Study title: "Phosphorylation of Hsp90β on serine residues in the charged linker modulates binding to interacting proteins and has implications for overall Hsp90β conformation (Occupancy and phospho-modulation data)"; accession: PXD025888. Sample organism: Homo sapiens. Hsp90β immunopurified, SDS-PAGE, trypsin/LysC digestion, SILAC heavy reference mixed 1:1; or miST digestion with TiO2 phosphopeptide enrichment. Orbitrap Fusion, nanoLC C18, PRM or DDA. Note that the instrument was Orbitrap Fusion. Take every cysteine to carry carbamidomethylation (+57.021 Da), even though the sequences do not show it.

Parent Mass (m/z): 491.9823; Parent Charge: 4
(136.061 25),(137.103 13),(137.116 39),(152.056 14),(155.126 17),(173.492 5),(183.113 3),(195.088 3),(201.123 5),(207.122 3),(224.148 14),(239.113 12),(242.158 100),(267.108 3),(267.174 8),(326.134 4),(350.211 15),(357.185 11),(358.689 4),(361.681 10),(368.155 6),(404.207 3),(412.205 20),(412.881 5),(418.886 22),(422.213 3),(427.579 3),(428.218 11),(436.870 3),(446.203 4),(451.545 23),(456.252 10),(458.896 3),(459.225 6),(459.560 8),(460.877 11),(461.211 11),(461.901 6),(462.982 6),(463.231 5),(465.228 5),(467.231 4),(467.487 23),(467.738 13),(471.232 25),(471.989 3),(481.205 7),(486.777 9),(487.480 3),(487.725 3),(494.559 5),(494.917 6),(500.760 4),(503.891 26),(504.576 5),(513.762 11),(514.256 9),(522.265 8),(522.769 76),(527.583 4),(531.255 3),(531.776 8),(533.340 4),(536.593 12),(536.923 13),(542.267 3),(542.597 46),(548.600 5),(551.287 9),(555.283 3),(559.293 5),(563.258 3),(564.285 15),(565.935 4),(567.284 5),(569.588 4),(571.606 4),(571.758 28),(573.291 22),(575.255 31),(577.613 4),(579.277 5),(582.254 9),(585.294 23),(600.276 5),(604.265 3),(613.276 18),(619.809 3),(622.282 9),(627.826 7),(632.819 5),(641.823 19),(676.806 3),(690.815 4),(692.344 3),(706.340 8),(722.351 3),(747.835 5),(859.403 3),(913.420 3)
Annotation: 242.158 y2+, 522.769 b9-H3PO4++, 137.116 y1-H2O+, 575.255 b14+++, 571.758 b9++, 503.891 b12+++, 467.487 parent-H3PO4++++, 585.294 y5+, 573.291 b10-H3PO4++, 412.205 y7++, 641.823 b11-H3PO4++, 613.276 b10-H2O++, 155.126 y1+, 224.148 y2-H2O+, 467.738 parent-H3PO4++++ iso1, 239.113 internal TH, 461.211 b11+++ iso1, 460.877 b11+++, 357.185 y3+, 361.681 y6++, 456.252 y4+, 622.282 b10++, 267.174 b4++, 706.340 b12-H3PO4++, 481.205 internal HEVD, 368.155 internal THE, 567.284 y5-H2O+, 201.123 b2+, 533.340 b4+, 690.815 b11++, 467.231 internal THEV, 183.113 b2-H2O+, 604.265 b15+++, 487.480 parent-H2O++++, 267.108 internal HE, 722.351 y6+, 487.725 parent-NH3++++
Putative peptide: ISR(+10)R(+10)PS(ph)TEDTHEVDSK(+8)
ID confidence: fair
Close rivals: IS(ph)R(+10)R(+10)PSTEDTHEVDSK(+8) (speculative); ISR(+10)R(+10)PST(ph)EDTHEVDSK(+8) (speculative)
The fragments leave the site open.
Neutral mass: 1963.900 Da